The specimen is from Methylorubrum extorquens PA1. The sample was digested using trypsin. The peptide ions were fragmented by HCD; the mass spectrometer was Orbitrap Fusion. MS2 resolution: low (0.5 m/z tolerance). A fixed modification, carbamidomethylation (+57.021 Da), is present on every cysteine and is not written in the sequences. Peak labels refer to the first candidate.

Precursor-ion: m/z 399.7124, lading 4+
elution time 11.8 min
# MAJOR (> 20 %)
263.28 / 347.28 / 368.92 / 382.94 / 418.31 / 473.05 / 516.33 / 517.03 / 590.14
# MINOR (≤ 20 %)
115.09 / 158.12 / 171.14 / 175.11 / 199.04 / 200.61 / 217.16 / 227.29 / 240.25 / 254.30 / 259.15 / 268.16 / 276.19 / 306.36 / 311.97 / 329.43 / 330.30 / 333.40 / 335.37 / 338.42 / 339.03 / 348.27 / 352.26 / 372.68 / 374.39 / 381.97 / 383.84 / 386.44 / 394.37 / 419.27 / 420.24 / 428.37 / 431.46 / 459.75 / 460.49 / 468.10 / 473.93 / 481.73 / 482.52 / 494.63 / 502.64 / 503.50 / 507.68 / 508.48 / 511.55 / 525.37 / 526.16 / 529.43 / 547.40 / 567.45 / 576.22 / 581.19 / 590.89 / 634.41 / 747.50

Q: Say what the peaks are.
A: 175.11 [y1 +R], 276.19 [y2 +T], 347.28 [y3 +A], 418.31 [y4 +A], 547.40 [y5 +E], 634.41 [y6 +S], 254.30 [b2 +RP], 263.28 [b4(2+) +RD], 382.94 [b7(2+) +PAA], 431.46 [b8(2+) +P], 481.73 [b9(2+) +T], 590.14 [b11(2+) +SE], 158.12 [y1-17], 529.43 [y5-18], 747.50 [b7-17], 473.05 [b9-18(2+)], 516.33 [b10-18(2+)], 525.37 [b4 or b10(2+)], 419.27 [y4+i]

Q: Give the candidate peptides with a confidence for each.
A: RPRDPAAPTSEAATR
Conf.: very strong